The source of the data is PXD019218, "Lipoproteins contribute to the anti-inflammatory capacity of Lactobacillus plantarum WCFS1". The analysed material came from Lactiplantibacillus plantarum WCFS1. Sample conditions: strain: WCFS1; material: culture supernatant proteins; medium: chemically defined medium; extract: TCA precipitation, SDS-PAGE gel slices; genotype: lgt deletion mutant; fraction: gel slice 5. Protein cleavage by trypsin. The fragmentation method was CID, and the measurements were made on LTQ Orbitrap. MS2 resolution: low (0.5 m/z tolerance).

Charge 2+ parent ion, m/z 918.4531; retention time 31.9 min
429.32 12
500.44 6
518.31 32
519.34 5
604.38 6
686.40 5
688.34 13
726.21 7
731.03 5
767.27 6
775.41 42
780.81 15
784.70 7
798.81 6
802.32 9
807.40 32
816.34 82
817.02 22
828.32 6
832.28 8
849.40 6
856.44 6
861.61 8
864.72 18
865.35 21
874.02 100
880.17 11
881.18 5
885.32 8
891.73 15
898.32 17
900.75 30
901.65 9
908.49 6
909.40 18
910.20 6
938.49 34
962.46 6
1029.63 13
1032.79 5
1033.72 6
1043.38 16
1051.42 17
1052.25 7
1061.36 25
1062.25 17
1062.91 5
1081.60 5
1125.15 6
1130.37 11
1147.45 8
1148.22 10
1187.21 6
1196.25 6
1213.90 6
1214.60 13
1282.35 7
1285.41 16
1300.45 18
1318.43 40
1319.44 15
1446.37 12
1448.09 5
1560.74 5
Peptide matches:
1. TASQYAYLYSGIKNADA - 99%
Modifications: none
Theoretical neutral mass: 1834.8737 Da
Precursor mass error: +9.7 ppm
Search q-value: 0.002
Source protein: Oligopeptide ABC transporter, substrate binding protein (oppA, F9UN51)
Location: 127-143
Cleavage: one end was not made by the enzyme
Residues whose order the peaks leave open: T1-A2, S3-Y5, G11-I12, K13-N14
Fragment assignments:
ion	m/z
b16 2+	874.02
b15 2+	816.34
y8	775.41
b12	1318.43
y9	938.49
y5	518.31
b9	1061.36
b12-H2O	1300.45
p-H2O 2+	909.40
b8	898.32
y10	1051.42
b9 isotope	1062.25
y12	1285.41
b9-H2O	1043.38
b12 isotope	1319.44
b14 2+	780.81
y11	1214.60
y7	688.34
b10-H2O	1130.37
b8-H2O	880.17
b10	1148.22
y15 2+	832.28
y10 isotope	1052.25
b7-H2O	767.27
b6-H2O	604.38
y5 isotope	519.34
b8-H2O isotope	881.18
b14	1560.74